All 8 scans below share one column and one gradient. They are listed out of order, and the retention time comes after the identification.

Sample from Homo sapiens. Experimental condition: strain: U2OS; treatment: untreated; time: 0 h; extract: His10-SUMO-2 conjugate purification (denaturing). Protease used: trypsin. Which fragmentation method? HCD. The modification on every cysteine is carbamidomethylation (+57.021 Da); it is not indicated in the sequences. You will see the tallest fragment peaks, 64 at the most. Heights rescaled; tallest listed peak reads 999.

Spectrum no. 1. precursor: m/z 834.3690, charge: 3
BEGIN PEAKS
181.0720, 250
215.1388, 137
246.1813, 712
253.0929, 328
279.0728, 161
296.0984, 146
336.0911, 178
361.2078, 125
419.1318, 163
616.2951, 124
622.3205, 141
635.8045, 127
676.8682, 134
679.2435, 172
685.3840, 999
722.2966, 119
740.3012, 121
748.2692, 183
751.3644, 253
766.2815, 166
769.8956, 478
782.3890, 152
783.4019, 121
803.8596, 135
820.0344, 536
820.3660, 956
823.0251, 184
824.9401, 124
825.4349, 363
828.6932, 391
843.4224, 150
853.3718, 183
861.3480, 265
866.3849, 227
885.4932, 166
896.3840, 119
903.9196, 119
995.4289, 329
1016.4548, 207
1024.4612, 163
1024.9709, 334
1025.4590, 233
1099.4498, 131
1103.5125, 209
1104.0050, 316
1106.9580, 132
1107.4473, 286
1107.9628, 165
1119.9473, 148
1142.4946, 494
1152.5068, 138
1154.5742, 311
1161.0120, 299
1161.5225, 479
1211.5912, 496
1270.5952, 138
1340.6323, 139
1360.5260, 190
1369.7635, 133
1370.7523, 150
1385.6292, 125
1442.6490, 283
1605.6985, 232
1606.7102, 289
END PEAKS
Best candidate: (carb)-HDGTGGQSIYGDKFEDENFDVK
How sure: almost certain
Ion assignments: 246.1813: y2+; 1142.4946: y9+; 1161.5225: y21++ isotope; 828.6932: precursor-NH3+++; 1024.9709: y18++ isotope; 995.4289: y8+; 1104.0050: y20++ isotope; 1161.0120: y21++; 1606.7102: y13+ isotope; 1442.6490: y12+; 751.3644: y6+; 181.0720: b1+; 1605.6985: y13+; 866.3849: y7+; 1103.5125: y20++; 679.2435: b7-NH3+; 766.2815: b8-NH3+; 1024.4612: y18++; 1119.9473: b20-NH3++; 296.0984: b2+; 622.3205: y5+; 1152.5068: y21-NH3++; 1270.5952: y10+; 1099.4498: b11-NH3+; 635.8045: y10++; 361.2078: y3+; 1385.6292: y11+; 896.3840: b9+
Elution time: 55.1 minutes

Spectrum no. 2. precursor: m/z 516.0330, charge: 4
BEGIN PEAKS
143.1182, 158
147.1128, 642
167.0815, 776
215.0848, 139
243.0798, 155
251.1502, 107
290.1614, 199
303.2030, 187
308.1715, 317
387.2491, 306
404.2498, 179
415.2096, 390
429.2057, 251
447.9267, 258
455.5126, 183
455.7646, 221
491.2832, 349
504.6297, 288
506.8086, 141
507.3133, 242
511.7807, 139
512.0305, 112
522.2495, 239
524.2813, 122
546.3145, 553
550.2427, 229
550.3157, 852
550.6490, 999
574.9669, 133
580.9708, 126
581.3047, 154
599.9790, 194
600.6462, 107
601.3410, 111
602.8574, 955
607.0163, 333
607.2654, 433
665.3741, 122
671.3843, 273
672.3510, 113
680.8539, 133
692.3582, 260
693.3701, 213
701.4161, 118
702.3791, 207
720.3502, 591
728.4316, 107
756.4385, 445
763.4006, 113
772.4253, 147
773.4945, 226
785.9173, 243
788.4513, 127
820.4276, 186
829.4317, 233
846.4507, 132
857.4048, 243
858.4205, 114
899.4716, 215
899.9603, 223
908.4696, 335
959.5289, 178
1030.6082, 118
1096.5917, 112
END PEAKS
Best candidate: (pyro)-QMGLHGLHLFRSPLSTGVK
How sure: almost certain
Ion assignments: 550.6490: y15+++ isotope; 602.8574: y11++; 550.3157: y15+++; 147.1128: y1+; 720.3502: b7+; 546.3145: y10++; 756.4385: y14++; 607.2654: b6+; 491.2832: y5+; 908.4696: b17++; 607.0163: y17+++; 308.1715: internal GLH; 504.6297: y14+++; 671.3843: y12++; 692.3582: a7+; 447.9267: y12+++; 429.2057: b8++; 785.9173: b14++; 857.4048: b8+; 522.2495: a5+; 829.4317: b15++; 550.2427: b5+; 899.9603: b17-NH3++; 455.7646: y17++++ isotope; 899.4716: b17-H2O++; 303.2030: y3+; 820.4276: b15-H2O++; 455.5126: y17++++; 404.2498: y4+; 243.0798: b2+; 215.0848: a2+; 511.7807: precursor-NH3++++; 680.8539: b12++; 788.4513: y8+; 524.2813: b14+++; 701.4161: y7+; 512.0305: precursor-NH3++++ isotope; 251.1502: internal LH
Elution time: 67.0 minutes

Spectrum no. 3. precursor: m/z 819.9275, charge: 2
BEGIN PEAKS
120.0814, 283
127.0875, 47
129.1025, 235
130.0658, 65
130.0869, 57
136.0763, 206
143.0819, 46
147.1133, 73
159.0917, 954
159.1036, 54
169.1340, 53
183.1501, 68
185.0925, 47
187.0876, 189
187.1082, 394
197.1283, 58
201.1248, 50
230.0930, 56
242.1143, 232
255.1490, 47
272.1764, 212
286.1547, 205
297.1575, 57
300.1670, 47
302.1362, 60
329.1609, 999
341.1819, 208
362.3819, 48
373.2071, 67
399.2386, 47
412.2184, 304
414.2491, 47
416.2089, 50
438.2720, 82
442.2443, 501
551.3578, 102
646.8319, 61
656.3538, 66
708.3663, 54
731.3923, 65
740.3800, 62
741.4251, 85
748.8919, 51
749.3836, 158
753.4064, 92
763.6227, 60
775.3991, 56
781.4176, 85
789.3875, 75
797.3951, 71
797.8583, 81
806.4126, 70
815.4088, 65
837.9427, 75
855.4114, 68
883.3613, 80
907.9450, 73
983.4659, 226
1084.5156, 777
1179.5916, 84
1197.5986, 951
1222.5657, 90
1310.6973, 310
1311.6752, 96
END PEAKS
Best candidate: (carb)-VWILTDDSDIYKK
How sure: almost certain
Ion assignments: 329.1609: b2+; 159.0917: imm W; 1197.5986: y10+; 1084.5156: y9+; 442.2443: b3+; 1310.6973: y11+; 129.1025: y1-H2O+; 983.4659: y8+; 136.0763: imm Y; 551.3578: y4+; 753.4064: y6+; 1179.5916: y10-H2O+; 438.2720: y3+; 147.1133: y1+; 740.3800: y12-NH3++; 646.8319: y11-H2O++; 130.0869: y1-NH3+; 748.8919: y12++; 414.2491: a3+; 143.0819: b1+
Elution time: 81.6 minutes

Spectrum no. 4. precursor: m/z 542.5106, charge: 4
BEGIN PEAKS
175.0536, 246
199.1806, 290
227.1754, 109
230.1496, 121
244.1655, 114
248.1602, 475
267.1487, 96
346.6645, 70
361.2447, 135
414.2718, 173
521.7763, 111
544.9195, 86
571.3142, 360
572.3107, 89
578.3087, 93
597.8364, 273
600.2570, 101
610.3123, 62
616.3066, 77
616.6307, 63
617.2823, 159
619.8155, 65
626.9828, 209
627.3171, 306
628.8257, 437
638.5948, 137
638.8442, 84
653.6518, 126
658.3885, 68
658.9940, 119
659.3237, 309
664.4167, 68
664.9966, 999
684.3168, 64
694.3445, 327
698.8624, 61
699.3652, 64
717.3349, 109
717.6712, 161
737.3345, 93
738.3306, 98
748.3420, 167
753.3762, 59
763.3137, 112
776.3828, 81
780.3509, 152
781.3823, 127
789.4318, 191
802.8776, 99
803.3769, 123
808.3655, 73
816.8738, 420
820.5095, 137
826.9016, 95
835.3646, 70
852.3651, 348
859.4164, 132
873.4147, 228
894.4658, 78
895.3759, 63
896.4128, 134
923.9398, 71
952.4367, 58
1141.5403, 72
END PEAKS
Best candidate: (carb)-MNARTYMDVMREQHLTK
How sure: almost certain
Ion assignments: 664.9966: y16+++; 248.1602: y2+; 628.8257: y10++; 571.3142: y9++; 694.3445: y11++; 627.3171: y15+++ isotope; 175.0536: b1+; 626.9828: y15+++; 617.2823: b5+; 780.3509: b6+; 361.2447: y3+; 230.1496: y2-H2O+; 763.3137: b6-NH3+; 521.7763: y8++; 600.2570: b5-NH3+; 835.3646: b13++; 619.8155: y10-H2O++; 895.3759: b14-NH3++
Elution time: 57.1 minutes

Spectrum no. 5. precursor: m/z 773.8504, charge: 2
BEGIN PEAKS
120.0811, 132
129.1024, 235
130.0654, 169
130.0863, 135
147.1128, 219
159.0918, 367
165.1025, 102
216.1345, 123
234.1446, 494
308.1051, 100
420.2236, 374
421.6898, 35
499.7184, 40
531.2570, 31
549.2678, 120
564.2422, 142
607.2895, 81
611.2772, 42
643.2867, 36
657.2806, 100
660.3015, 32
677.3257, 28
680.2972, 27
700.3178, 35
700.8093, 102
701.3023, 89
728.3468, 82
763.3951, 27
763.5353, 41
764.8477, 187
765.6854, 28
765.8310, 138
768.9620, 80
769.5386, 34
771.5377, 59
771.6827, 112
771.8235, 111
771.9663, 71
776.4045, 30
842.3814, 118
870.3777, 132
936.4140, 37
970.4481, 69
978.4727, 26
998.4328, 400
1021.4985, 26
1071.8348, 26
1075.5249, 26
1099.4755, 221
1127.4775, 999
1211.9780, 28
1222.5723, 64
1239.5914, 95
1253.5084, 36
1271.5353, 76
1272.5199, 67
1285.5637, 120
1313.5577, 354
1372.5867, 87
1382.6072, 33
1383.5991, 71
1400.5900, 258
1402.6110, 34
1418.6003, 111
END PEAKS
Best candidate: FCFRCVQEWSK
How sure: almost certain
Ion assignments: 1127.4775: b8+; 234.1446: y2+; 998.4328: b7+; 420.2236: y3+; 159.0918: imm W; 1313.5577: b9+; 1400.5900: b10+; 129.1024: y1-H2O+; 1099.4755: a8+; 147.1128: y1+; 764.8477: precursor-H2O++; 564.2422: b8++; 130.0863: y1-NH3+; 120.0811: imm F; 870.3777: b6+; 216.1345: y2-H2O+; 1285.5637: a9+; 549.2678: y4+; 842.3814: a6+; 308.1051: b2+; 657.2806: b9++; 1239.5914: y9+; 1372.5867: a10+; 1222.5723: y9-NH3+; 611.2772: b4+; 499.7184: b7++; 936.4140: y7+; 700.3178: y10++; 1382.6072: y10-NH3+; 660.3015: y5-NH3+; 531.2570: y4-H2O+; 677.3257: y5+
Elution time: 54.9 minutes

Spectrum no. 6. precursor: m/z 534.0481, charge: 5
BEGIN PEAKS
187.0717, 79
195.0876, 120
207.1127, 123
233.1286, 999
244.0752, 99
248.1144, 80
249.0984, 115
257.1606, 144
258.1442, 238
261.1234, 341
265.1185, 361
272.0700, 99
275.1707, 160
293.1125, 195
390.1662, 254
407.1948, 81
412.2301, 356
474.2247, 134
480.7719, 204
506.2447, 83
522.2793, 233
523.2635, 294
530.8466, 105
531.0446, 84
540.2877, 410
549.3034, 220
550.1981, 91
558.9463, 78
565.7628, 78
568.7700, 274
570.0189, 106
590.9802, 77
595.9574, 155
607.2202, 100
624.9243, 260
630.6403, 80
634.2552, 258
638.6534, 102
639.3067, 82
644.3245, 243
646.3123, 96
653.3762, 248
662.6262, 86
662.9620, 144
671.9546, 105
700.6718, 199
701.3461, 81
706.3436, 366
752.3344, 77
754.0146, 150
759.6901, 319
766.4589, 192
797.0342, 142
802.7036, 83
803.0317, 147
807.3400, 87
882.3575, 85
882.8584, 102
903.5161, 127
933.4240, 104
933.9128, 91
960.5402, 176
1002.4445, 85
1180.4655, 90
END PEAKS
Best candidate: PYECGECGRAFNQHGHLIQHQK
How sure: almost certain
Ion assignments: 233.1286: a2+; 540.2877: y4+; 706.3436: y18+++; 265.1185: internal YE-CO; 412.2301: y3+; 261.1234: b2+; 759.6901: y19+++; 523.2635: y4-NH3+; 634.2552: b16+++; 390.1662: b3+; 653.3762: y5+; 644.3245: y16+++; 258.1442: y2-NH3+; 522.2793: y4-H2O+; 549.3034: y9++; 480.7719: y8++; 293.1125: internal YE; 766.4589: y6+; 960.5402: y8+; 275.1707: y2+; 803.0317: y20+++ isotope; 257.1606: y2-H2O+; 903.5161: y7+; 195.0876: internal HG; 671.9546: b17+++; 882.8584: b15++ isotope; 607.2202: b5+; 550.1981: b4+; 1180.4655: b10+; 882.3575: b15++; 802.7036: y20+++; 187.0717: internal GE; 590.9802: y15+++; 752.3344: b19+++
Elution time: 28.4 minutes

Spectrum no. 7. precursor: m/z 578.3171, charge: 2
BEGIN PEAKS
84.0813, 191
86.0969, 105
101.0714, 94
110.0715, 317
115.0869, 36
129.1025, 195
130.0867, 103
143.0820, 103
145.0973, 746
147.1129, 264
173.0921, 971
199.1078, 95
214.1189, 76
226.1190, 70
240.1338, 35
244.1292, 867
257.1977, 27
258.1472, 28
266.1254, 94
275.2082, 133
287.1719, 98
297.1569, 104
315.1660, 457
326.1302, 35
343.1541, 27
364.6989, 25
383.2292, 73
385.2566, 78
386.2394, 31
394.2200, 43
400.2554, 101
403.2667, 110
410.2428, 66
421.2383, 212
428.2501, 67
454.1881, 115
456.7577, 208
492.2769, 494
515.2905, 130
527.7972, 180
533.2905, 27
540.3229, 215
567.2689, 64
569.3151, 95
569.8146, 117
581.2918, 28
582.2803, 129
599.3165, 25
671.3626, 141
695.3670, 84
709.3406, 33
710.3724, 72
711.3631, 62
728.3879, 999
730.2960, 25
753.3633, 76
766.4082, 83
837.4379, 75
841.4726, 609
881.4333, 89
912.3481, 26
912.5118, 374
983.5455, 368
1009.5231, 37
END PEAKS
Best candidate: TAAALGMHQKK
How sure: almost certain
Ion assignments: 728.3879: y6+; 173.0921: b2+; 244.1292: b3+; 145.0973: a2+; 841.4726: y7+; 492.2769: y9++; 315.1660: b4+; 912.5118: y8+; 983.5455: y9+; 110.0715: imm H; 147.1129: y1+; 540.3229: y4+; 421.2383: y7++; 456.7577: y8++; 129.1025: y1-H2O+; 84.0813: imm K-NH3; 527.7972: y10++; 671.3626: y5+; 275.2082: y2+; 569.8146: precursor-H2O++ isotope; 454.1881: internal GMHQ; 403.2667: y3+; 86.0969: imm L/I; 297.1569: b4-H2O+; 143.0820: internal AA; 130.0867: y1-NH3+; 400.2554: a5+; 287.1719: a4+; 569.3151: precursor-H2O++; 266.1254: internal HQ; 101.0714: imm Q; 881.4333: b9+; 385.2566: y3-H2O+; 214.1189: internal AAA; 226.1190: b3-H2O+; 428.2501: b5+; 410.2428: b5-H2O+; 711.3631: y6-NH3+; 394.2200: internal HQK; 1009.5231: b10+; 115.0869: internal AA-CO; 326.1302: internal GMH; 386.2394: y3-NH3+; 257.1977: y2-H2O+; 364.6989: y6++
Elution time: 9.6 minutes

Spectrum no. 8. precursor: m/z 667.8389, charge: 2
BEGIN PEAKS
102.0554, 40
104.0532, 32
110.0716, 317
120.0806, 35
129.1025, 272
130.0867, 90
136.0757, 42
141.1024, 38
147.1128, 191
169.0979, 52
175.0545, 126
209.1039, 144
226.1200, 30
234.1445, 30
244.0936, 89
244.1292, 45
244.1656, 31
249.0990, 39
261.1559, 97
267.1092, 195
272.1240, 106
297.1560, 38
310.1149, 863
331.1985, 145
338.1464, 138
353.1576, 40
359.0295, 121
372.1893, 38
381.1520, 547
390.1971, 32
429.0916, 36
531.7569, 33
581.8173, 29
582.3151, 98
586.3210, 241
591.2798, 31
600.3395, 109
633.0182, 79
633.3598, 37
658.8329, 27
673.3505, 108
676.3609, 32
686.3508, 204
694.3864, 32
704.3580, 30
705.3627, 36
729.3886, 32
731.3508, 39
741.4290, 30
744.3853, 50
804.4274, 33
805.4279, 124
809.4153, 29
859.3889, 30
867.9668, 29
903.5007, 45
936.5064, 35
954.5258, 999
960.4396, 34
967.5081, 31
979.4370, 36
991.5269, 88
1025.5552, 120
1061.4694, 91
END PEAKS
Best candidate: (carb)-EHAPLASPVENK
How sure: almost certain
Ion assignments: 954.5258: y9+; 310.1149: b2+; 381.1520: b3+; 110.0716: imm H; 129.1025: y1-H2O+; 586.3210: y5+; 147.1128: y1+; 209.1039: internal HA; 1025.5552: y10+; 673.3505: y6+; 261.1559: y2+; 130.0867: y1-NH3+; 244.0936: internal EN; 169.0979: internal AP; 744.3853: y7+; 244.1292: y2-NH3+; 102.0554: imm E; 353.1576: a3+; 731.3508: b7-H2O+; 141.1024: internal AP-CO; 372.1893: y3-H2O+; 936.5064: y9-H2O+; 390.1971: y3+; 591.2798: b5+; 581.8173: y11++; 658.8329: precursor-H2O++
Elution time: 35.0 minutes